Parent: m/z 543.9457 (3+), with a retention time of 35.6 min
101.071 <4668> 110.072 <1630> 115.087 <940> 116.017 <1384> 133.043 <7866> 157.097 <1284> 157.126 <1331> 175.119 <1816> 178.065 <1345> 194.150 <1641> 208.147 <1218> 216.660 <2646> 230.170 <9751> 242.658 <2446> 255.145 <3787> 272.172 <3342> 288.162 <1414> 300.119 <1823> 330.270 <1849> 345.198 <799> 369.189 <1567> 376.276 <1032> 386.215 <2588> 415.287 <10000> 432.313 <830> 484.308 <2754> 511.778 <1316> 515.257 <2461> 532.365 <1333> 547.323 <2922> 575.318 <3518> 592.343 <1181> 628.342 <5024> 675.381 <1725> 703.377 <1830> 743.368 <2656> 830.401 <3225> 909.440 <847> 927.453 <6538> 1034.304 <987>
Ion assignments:
* 101.071 = Imm-Q
* 133.043 = Imm-C(cam)
* 175.119 = y1
* 208.147 = b2++
* 230.170 = cleaved tag
* 255.145 = y2-NH3
* 272.172 = y2
* 288.162 = b3++
* 300.119 = internal PSD
* 330.270 = a1
* 369.189 = y3-NH3
* 386.215 = y3
* 415.287 = b2
* 515.257 = y4
* 547.323 = a3
* 575.318 = b3
* 628.342 = y5
* 675.381 = a4
* 703.377 = b4
* 743.368 = y6
* 830.401 = y7
* 909.440 = y8-H2O
* 927.453 = y8
Suggested sequence: K[TMT6plex]GC[Carbamidomethyl]QPSDIENPR
Estimated confidence: 0.90
Close rivals: [TMT6plex]-KGC[Carbamidomethyl]QPSDIENPR (prob. 0.10)
Modifications: a TMT 6/10/11-plex tag on K1 and carbamidomethylation on C3; Molecular formula: C64[13C]4H113N20[15N]O23S; Explained intensity: 77%; Bonds covered: 10 of 11; Residues the ladder does not order: K1-G2

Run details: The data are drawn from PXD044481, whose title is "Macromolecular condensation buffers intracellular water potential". Source organism: Mus musculus. Sample conditions: material: primary lung fibroblasts; tmt channels: control, hypoosmotic, hyperosmotic, low temperature, high temperature (duplicates) mixed in one run. Cleaved with trypsin. Instrument: Q Exactive, HCD.